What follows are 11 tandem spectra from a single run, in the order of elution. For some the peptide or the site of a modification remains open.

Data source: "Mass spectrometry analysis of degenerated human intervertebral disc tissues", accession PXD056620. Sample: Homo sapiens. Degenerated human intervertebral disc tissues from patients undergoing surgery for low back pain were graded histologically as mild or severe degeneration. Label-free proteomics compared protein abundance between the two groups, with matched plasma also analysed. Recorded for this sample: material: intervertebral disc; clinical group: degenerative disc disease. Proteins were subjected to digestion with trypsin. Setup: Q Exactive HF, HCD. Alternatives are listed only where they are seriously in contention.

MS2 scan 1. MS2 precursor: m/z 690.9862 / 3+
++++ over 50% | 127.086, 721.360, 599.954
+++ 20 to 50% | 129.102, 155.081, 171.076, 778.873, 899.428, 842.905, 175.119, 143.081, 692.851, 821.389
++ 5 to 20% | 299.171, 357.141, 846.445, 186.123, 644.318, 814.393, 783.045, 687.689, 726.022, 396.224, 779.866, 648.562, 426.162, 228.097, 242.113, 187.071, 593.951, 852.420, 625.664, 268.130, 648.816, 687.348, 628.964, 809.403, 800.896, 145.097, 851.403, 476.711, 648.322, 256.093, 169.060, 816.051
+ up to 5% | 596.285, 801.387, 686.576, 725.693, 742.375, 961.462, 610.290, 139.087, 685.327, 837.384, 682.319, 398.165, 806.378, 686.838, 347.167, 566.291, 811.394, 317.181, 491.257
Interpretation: unassigned

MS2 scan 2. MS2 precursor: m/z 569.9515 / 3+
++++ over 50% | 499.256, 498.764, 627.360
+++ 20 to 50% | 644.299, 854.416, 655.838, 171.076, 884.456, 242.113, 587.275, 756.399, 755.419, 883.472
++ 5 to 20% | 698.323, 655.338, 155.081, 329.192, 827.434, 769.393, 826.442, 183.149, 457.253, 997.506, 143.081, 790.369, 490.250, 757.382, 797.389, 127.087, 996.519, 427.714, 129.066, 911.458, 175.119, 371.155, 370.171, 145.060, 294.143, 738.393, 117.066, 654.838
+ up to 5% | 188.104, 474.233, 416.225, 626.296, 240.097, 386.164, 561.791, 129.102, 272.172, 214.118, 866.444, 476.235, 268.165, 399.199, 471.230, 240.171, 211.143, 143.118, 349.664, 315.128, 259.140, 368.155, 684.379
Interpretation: GARGEP[Oxidation]GGVGPIGP[Oxidation]P[Oxidation]GER, 0.70
Annotation:
- 129.066: b2
- 175.119: y1
- 214.118: int(GGV)
- 268.165: int(GPI)
- 294.143: y5++
- 349.664: b8++
- 399.199: b9++
- 427.714: b10++
- 471.230: b5
- 474.233: y4
- 476.235: b11++
- 587.275: y5
- 644.299: y6
- 698.323: b8
- 757.382: y7
- 769.393: a9
- 797.389: b9
- 854.416: b10
- 911.458: y9

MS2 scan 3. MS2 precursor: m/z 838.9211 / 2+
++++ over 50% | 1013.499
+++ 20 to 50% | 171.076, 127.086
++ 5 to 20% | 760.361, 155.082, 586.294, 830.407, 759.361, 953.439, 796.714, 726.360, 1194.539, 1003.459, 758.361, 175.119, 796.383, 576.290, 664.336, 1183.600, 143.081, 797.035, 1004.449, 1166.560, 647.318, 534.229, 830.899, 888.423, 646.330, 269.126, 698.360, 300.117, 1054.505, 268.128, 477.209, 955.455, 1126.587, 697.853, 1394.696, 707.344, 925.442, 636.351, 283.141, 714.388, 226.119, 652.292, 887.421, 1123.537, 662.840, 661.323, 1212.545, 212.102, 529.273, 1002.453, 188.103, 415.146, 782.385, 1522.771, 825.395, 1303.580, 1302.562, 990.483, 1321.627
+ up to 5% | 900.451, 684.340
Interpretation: GPAGPNGIP[Oxidation]GEKGPAGER, 0.90
Modified residues: oxidation on P9
Matched intensity: 59%
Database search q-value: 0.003
Species: Homo sapiens
Annotation:
- 127.086: a2
- 143.081: int(P[Oxidation]G-CO)
- 155.082: b2
- 171.076: int(P[Oxidation]G)
- 175.119: y1
- 212.102: int(PN)
- 226.119: b3
- 269.126: int(GPN)
- 283.141: b4
- 300.117: int(P[Oxidation]GE)
- 477.209: b6-NH3
- 529.273: y5
- 534.229: b7-NH3
- 586.294: y6
- 646.330: b8-H2O
- 647.318: b8-NH3
- 664.336: b8
- 697.853: y14++
- 698.360: y14++ iso1
- 714.388: y7
- 726.360: y15++
- 760.361: b9-NH3
- 830.407: p-NH3++
- 900.451: y9
- 1013.499: y10
- 1126.587: y11
- 1183.600: y12
- 1394.696: y14
- 1522.771: y16

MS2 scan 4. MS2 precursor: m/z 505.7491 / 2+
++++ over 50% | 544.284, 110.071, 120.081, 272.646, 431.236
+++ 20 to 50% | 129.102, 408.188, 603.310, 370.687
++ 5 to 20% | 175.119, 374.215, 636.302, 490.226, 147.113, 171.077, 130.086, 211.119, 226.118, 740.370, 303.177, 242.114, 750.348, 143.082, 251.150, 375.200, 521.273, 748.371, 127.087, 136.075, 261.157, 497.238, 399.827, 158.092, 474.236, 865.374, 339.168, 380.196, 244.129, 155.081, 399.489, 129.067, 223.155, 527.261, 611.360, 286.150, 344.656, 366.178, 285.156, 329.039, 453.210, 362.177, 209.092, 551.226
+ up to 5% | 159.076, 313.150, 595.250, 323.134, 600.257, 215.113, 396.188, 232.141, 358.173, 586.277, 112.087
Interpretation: [Formyl]-ELHLDNNK, 0.85
Modified residues: formylation on the N-terminus
Matched intensity: 37%
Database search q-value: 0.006
Annotation:
- 110.071: immonium H
- 129.102: y1-H2O
- 130.086: y1-NH3
- 147.113: y1
- 244.129: y2-NH3
- 261.157: y2
- 358.173: y3-NH3
- 362.177: y6-NH3++
- 366.178: int(HLD)
- 370.687: y6++
- 375.200: y3
- 380.196: a3
- 408.188: b3
- 490.226: y4
- 497.238: p-NH3++
- 521.273: b4
- 603.310: y5
- 636.302: b5
- 740.370: y6
- 750.348: b6

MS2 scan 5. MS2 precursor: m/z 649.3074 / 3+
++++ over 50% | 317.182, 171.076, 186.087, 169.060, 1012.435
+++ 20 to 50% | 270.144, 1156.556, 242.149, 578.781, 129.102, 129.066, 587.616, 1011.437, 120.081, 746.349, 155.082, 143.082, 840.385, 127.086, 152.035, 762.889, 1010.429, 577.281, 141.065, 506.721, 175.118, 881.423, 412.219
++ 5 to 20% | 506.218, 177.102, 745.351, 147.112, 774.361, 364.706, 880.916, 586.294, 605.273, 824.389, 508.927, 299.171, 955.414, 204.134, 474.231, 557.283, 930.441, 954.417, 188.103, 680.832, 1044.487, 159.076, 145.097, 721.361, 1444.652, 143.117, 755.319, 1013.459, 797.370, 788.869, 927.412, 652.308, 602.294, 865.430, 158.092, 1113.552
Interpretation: GQP[Oxidation]GVMGFP[Oxidation]GP[Oxidation]KGANGEP[Oxidation]GK, 0.75
Annotation:
- 120.081: immonium F
- 129.102: y1-H2O
- 147.112: y1
- 158.092: a2
- 169.060: b2-NH3
- 186.087: b2
- 204.134: y2
- 270.144: int(P[Oxidation]GV)
- 299.171: y3-H2O
- 317.182: y3
- 412.219: int(P[Oxidation]GP[Oxidation]K)
- 578.781: y12++
- 587.616: y18+++
- 605.273: int(P[Oxidation]GVMGF)
- 680.832: y14++
- 745.351: y8
- 746.349: y15++
- 824.389: y17++
- 880.916: y18++
- 881.423: y18++ iso1
- 1156.556: y12

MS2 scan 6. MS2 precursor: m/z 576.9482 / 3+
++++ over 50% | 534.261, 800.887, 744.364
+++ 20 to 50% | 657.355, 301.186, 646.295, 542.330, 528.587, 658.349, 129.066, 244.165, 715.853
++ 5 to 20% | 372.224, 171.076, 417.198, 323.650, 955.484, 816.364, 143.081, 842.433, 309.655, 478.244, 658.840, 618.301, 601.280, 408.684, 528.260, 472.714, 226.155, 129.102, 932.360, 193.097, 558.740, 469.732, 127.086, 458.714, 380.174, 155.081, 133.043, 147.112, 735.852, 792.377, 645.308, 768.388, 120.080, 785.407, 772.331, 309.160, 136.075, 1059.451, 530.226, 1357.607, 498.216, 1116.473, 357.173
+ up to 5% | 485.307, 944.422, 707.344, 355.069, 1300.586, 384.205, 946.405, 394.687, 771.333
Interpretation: GAP[Oxidation]GNRGFP[Oxidation]GSDGLP[Oxidation]GPK, 0.40
Annotation:
- 120.080: immonium F
- 129.066: b2
- 129.102: y1-H2O
- 147.112: y1
- 226.155: y2-H2O
- 244.165: y2
- 301.186: y3
- 469.732: y10-H2O++
- 534.261: y16+++
- 645.308: int(P[Oxidation]GNRGF)
- 707.344: y14-NH3++
- 715.853: y14++
- 735.852: y15-NH3++
- 744.364: y15++
- 768.388: y8-H2O
- 792.377: y16-NH3++
- 800.887: y16++

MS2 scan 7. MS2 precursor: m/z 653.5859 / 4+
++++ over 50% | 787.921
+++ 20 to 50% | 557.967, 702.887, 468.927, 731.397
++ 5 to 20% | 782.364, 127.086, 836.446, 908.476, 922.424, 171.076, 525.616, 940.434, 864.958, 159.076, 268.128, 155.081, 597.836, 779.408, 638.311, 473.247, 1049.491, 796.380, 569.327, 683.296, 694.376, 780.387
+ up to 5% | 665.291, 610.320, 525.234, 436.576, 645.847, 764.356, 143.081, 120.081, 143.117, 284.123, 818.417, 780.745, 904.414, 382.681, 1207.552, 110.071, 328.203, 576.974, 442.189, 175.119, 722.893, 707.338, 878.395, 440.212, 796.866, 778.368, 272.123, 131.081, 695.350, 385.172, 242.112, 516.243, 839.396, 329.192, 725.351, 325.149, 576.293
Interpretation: TGP[Oxidation]P[Oxidation]GPSGISGPP[Oxidation]GPP[Oxidation]GPAGKEGLRGPR, 0.70
Annotation:
- 127.086: int(GP-CO)
- 131.081: a2
- 143.081: int(GP[Oxidation]-CO)
- 155.081: int(GP)
- 159.076: b2
- 171.076: int(GP[Oxidation])
- 175.119: y1
- 242.112: int(GPS)
- 268.128: int(P[Oxidation]GP)
- 272.123: b3
- 284.123: int(GP[Oxidation]P[Oxidation])
- 325.149: int(GPP[Oxidation]G)
- 328.203: y6++
- 329.192: y3
- 385.172: b4
- 436.576: y13+++
- 442.189: b5
- 468.927: y14+++
- 525.616: y16+++
- 557.967: y17+++
- 569.327: y11++
- 576.974: y18+++
- 597.836: y12++
- 645.847: y13-NH3++
- 665.291: b8-H2O
- 683.296: b8
- 694.376: y14-NH3++
- 702.887: y14++
- 731.397: y15++
- 778.368: b9-H2O
- 779.408: y16-NH3++
- 780.745: y25+++
- 787.921: y16++
- 796.380: b9
- 818.417: y26+++
- 836.446: y17++
- 864.958: y18++
- 908.476: y19++
- 922.424: b11-H2O
- 940.434: b11
- 1207.552: b14

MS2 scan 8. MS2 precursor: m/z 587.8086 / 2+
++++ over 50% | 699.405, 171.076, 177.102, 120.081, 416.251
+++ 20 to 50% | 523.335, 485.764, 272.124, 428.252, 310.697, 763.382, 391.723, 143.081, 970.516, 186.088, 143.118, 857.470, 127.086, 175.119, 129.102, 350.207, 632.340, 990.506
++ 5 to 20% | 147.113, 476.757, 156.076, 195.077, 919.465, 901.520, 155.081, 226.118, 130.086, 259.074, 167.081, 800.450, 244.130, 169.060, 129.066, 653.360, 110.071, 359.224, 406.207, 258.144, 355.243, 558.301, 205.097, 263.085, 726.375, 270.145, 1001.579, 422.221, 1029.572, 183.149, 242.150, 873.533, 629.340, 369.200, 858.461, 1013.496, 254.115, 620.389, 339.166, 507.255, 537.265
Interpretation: GFP[Oxidation]GTP[Oxidation]GLP[Oxidation]GVK, 0.75
Annotation:
- 120.081: immonium F
- 129.102: y1-H2O
- 130.086: y1-NH3
- 147.113: y1
- 177.102: a2
- 205.097: b2
- 254.115: int(P[Oxidation]GT-H2O)
- 270.145: int(P[Oxidation]GV)
- 272.124: int(P[Oxidation]GT)
- 350.207: y7++
- 391.723: y8-H2O++
- 416.251: y4
- 476.757: y10-H2O++
- 485.764: y10++
- 699.405: y7
- 800.450: y8
- 857.470: y9
- 970.516: y10

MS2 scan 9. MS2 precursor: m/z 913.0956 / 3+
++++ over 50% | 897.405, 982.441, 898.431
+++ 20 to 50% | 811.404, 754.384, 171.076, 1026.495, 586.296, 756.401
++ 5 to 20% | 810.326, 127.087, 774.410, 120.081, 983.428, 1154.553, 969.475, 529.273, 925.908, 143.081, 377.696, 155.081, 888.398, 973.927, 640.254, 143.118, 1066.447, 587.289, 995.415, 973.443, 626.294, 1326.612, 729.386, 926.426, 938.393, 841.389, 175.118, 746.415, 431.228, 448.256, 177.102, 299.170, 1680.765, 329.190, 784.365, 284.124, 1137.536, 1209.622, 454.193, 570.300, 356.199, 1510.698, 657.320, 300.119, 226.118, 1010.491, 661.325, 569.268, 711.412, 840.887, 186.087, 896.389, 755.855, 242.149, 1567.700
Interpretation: GFTGLQGLP[Oxidation]GP[Oxidation]P[Oxidation]GPSGDQGASGPAGP[Oxidation]SGPR, 0.65; or GFTGLQGLP[Oxidation]GP[Oxidation]P[Oxidation]GPSGDQGASGPAGPSGP[Oxidation]R, 0.10
The fragments leave the site open.
Annotation for the first candidate:
- 120.081: immonium F
- 127.087: int(GP-CO)
- 143.081: int(P[Oxidation]G-CO)
- 155.081: int(GP)
- 171.076: int(P[Oxidation]G)
- 175.118: y1
- 177.102: a2
- 186.087: int(QG)
- 226.118: int(GPA)
- 242.149: int(LQ)
- 284.124: int(P[Oxidation]GP[Oxidation])
- 299.170: int(GLQ)
- 329.190: y3
- 377.696: y8++
- 454.193: int(P[Oxidation]GP[Oxidation]P[Oxidation]G)
- 529.273: y5
- 569.268: y6-NH3
- 586.296: y6
- 587.289: b6-NH3
- 626.294: y14-H2O++
- 657.320: y7
- 661.325: b7
- 746.415: a8
- 754.384: y8
- 755.855: y17++
- 756.401: b8-H2O
- 774.410: b8
- 784.365: y18++
- 811.404: y9
- 840.887: y19++
- 841.389: y19++ iso1
- 888.398: y20-H2O++
- 897.405: y20++
- 898.431: y10
- 925.908: y21++
- 969.475: y11
- 973.443: y22-H2O++
- 973.927: y22-NH3++
- 982.441: y22++
- 1026.495: y12
- 1137.536: y13-NH3
- 1154.553: y13
- 1326.612: y15
- 1510.698: y17
- 1567.700: y18
- 1680.765: y19

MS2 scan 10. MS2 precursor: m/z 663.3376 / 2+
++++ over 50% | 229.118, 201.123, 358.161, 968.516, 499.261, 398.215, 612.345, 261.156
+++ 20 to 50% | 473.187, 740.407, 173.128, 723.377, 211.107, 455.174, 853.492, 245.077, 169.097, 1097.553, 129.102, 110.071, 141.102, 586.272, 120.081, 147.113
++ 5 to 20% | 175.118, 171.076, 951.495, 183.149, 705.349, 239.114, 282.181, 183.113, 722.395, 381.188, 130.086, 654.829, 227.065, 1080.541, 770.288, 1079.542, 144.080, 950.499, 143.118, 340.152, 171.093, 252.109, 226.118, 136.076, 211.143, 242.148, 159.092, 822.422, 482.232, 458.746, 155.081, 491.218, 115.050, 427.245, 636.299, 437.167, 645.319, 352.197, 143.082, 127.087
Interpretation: [Formyl]-SLEDLQLTHNK, 0.90
Modified residues: formylation on the N-terminus
Matched intensity: 75%
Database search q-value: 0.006
Species: Homo sapiens
Annotation:
- 110.071: immonium H
- 129.102: y1-H2O
- 130.086: y1-NH3
- 147.113: y1
- 201.123: a2
- 211.107: b2-H2O
- 227.065: int(ED-H2O)
- 229.118: b2
- 239.114: int(TH)
- 242.148: int(LQ)
- 245.077: int(ED)
- 252.109: int(HN)
- 261.156: y2
- 340.152: b3-H2O
- 352.197: int(LTH)
- 358.161: b3
- 381.188: y3-NH3
- 398.215: y3
- 427.245: y7++
- 455.174: b4-H2O
- 473.187: b4
- 482.232: y4-NH3
- 499.261: y4
- 586.272: b5
- 612.345: y5
- 654.829: p-NH3++
- 722.395: y6-H2O
- 723.377: y6-NH3
- 740.407: y6
- 853.492: y7
- 950.499: y8-H2O
- 951.495: y8-NH3
- 968.516: y8
- 1079.542: y9-H2O
- 1080.541: y9-NH3
- 1097.553: y9

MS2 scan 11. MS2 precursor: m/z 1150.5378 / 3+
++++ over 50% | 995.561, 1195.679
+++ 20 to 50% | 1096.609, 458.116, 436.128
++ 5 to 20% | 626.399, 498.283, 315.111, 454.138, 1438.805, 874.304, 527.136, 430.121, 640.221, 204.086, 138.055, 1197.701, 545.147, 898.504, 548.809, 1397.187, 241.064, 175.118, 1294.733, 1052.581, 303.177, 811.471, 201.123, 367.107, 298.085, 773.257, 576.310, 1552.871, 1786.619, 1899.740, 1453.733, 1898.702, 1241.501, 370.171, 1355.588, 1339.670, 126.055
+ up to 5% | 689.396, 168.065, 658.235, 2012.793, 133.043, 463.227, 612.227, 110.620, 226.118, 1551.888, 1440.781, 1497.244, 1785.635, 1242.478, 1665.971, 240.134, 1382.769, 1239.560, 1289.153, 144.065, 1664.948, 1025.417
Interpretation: C[Pyro-carbamidomethyl]PGC[Carbamidomethyl]SLDTC[Carbamidomethyl]EC[Carbamidomethyl]PDHILLGSVVTPSGQPLLGAR, 0.75
Annotation:
- 133.043: immonium C(cam)
- 175.118: y1
- 201.123: int(SL)
- 226.118: int(QP)
- 241.064: b2
- 298.085: b3
- 303.177: y3
- 315.111: int(PGC[Carbamidomethyl])
- 370.171: int(PSGQ)
- 430.121: a4
- 458.116: b4
- 463.227: int(PDHI)
- 498.283: y10++
- 527.136: b5-H2O
- 545.147: b5
- 548.809: y11++
- 576.310: int(PDHIL)
- 626.399: y6
- 640.221: b6-H2O
- 658.235: b6
- 689.396: int(PDHILL)
- 773.257: b7
- 811.471: y8
- 874.304: b8
- 898.504: y9
- 995.561: y10
- 1096.609: y11
- 1195.679: y12
- 1294.733: y13
- 1438.805: y15
- 1551.888: y16
- 1664.948: y17
- 1785.635: b15
- 1898.702: b16